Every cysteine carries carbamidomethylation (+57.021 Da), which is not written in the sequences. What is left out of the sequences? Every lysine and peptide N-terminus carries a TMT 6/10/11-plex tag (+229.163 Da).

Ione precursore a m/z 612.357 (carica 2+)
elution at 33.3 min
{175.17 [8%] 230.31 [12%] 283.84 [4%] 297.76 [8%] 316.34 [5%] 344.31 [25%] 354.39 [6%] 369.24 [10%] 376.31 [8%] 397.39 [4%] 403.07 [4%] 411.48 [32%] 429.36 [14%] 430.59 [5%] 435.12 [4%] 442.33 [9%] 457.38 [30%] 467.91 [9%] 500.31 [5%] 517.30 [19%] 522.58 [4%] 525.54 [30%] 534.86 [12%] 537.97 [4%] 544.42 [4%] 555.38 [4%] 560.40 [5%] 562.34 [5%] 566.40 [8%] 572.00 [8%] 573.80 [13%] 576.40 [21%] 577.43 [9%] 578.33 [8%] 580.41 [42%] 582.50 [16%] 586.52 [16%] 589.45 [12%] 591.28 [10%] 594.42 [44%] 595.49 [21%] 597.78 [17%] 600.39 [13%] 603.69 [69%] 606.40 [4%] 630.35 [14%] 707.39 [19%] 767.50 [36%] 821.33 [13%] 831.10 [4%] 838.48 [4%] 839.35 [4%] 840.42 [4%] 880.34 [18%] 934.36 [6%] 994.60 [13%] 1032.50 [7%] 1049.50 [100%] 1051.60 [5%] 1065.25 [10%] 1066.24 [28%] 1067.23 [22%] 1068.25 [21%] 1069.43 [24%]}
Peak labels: 175.17 (y1), 403.07 (y3), 517.30 (y4), 630.35 (y5), 767.50 (y6), 880.34 (y7), 344.31 (b1), 457.38 (b2), 594.42 (b3), 707.39 (b4), 821.33 (b5), 411.48 (b5++), 467.91 (b6++), 1049.50 (b7), 525.54 (b7++), 500.31 (y4-NH3), 576.40 (b3-H2O), 1032.50 (b7-NH3), 316.34 (a1), 429.36 (a2), 566.40 (a3), 603.69 (p-H2O++), 595.49 (b3 iso1)
Peptide: NIHLNLDR
Reliability: 99%
PTMs: only the fixed ones
Elemental formula: C50[13C]4H91N16[15N]O15
Monoisotopic mass: 1222.6985 Da
Explained intensity: 57%
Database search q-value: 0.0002
From protein: RNA-binding protein 8A (RBM8A, Q9Y5S9)
Position in protein: 101-108
Species: Homo sapiens
Precursor neutral mass: 1222.699 Da

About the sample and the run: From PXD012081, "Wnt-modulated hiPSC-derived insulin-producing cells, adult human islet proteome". Sample species: Homo sapiens. Sample details: run type: fraction series; material: hiPSC-derived pancreatic endocrine cells and adult pancreatic islets (mixed in TMT pool); extract: basic pH reversed-phase peptide fraction. Protease for the digest: trypsin. Fragmentation by CID; spectra measured on Orbitrap Fusion. Fragments were measured at unit resolution, so match them within 0.5 m/z.